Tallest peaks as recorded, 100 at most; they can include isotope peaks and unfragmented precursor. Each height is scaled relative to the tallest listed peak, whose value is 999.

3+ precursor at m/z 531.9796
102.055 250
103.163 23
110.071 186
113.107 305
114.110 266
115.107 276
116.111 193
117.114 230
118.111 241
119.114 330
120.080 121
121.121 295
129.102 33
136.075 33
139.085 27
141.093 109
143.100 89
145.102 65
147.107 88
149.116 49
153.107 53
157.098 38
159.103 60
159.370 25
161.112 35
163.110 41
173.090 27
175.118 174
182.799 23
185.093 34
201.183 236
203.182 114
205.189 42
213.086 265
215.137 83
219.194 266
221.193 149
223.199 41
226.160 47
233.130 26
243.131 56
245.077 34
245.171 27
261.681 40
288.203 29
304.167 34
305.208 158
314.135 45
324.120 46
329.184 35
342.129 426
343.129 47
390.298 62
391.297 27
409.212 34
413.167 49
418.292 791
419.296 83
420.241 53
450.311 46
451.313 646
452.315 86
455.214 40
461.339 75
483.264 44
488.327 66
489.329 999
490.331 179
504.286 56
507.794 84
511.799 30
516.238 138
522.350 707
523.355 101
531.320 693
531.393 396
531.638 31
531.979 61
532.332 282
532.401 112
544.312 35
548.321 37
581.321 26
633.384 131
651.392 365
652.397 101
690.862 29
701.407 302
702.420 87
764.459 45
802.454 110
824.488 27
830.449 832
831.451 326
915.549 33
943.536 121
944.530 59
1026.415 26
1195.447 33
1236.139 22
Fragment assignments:
  102.055 E immonium
  113.107 tag reporter
  114.110 tag reporter
  115.107 tag reporter
  116.111 tag reporter
  117.114 tag reporter
  118.111 tag reporter
  119.114 tag reporter
  121.121 tag reporter
  213.086 internal PD
  215.137 internal EL-CO
  226.160 y1²⁺
  243.131 internal EL
  261.681 y2²⁺
  305.208 cleaved tag
  342.129 internal PDE
  343.129 internal PDE 13C
  390.298 a1
  418.292 b1
  419.296 b1 13C
  451.313 y1
  452.315 y1 13C
  461.339 a2
  489.329 b2
  490.331 b2 13C
  522.350 y2
  523.355 y2 13C
  531.979 parent³⁺
  633.384 y3-H2O
  651.392 y3
  652.397 y3 13C
  701.407 b4
  802.454 a5
  830.449 b5
  831.451 b5 13C
  943.536 b6
Match: (itraq8)-LAPDELEAK(itraq8)
Certainty: very strong, 99%
Modifications: an iTRAQ 8-plex tag on the N-terminus and an iTRAQ 8-plex tag on K9; Precursor error: -4.1 ppm; Bond coverage: 7 of 8; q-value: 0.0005; Protein match: Uncharacterized protein (PHATRDRAFT_43207, B7FQZ8); Residues: 626-634; Order taken from the database: P3-D4

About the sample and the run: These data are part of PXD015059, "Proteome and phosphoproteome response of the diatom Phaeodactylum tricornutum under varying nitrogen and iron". Sample species: Phaeodactylum tricornutum. Recorded for this sample: material: cells. The protease here was trypsin. Tandem mass spectra were obtained on LTQ Orbitrap Velos.